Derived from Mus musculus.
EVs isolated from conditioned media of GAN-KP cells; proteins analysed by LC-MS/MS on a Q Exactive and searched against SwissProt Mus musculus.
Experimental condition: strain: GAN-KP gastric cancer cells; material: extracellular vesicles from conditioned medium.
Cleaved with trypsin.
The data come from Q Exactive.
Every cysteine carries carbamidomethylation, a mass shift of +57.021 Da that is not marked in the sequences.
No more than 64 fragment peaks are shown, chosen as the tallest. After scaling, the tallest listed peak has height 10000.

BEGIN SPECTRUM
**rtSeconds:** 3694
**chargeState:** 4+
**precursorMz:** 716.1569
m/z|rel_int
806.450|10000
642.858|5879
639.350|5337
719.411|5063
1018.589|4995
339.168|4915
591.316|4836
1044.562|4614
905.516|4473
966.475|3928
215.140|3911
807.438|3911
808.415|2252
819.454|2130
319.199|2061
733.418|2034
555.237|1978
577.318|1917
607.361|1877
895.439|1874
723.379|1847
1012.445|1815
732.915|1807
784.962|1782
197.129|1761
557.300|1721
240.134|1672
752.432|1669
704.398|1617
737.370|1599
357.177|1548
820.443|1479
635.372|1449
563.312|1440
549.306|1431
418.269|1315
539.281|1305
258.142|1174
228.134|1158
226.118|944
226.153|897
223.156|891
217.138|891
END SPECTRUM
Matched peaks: y11^2 = 642.858; y5 = 639.350; b10^2 = 591.316; b9 = 1044.562; y24^3 = 905.516; b7 = 819.454; b13^2 13C = 733.418; b13^2 = 732.915; y6 = 752.432; b12^2 = 704.398; b5 = 635.372
Candidates:
- FRFALPSPQHILGLPIGQHIYLSTR (0.90)
Modifications: none
Elemental formula: C135H209N37O32
Calculated monoisotopic mass: 2860.5864 Da
Matched intensity: 32%
Protein match: NADH-cytochrome b5 reductase 3 (Cyb5r3, Q9DCN2)
Position in protein: 60-84
Organism: Mus musculus
Measured neutral mass: 2860.598 Da